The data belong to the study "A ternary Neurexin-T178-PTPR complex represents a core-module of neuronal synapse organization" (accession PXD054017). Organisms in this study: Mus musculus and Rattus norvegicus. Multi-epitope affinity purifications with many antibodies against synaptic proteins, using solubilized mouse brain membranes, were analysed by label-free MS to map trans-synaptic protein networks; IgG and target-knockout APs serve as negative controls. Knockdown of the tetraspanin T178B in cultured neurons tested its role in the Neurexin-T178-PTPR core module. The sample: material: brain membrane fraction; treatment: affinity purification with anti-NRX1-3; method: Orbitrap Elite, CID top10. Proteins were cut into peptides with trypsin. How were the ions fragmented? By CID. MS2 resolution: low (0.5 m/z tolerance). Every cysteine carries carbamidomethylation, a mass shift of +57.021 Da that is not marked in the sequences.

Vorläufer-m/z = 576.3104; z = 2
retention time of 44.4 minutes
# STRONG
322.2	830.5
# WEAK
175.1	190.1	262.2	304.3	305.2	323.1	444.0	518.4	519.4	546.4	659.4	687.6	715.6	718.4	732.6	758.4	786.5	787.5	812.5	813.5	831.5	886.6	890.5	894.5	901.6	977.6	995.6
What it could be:
  RTGSISLDFR	0.99
Calculated mass: 1150.6095 Da | Intensity explained: 85%
Peak labels: 175.1 [y1+] | 304.3 [y2-H2O+] | 305.2 [y2-NH3+] | 322.2 [y2+] | 812.5 [b8-H2O+] | 813.5 [b8-NH3+] | 830.5 [b8+] | 831.5 [b8+ 13C]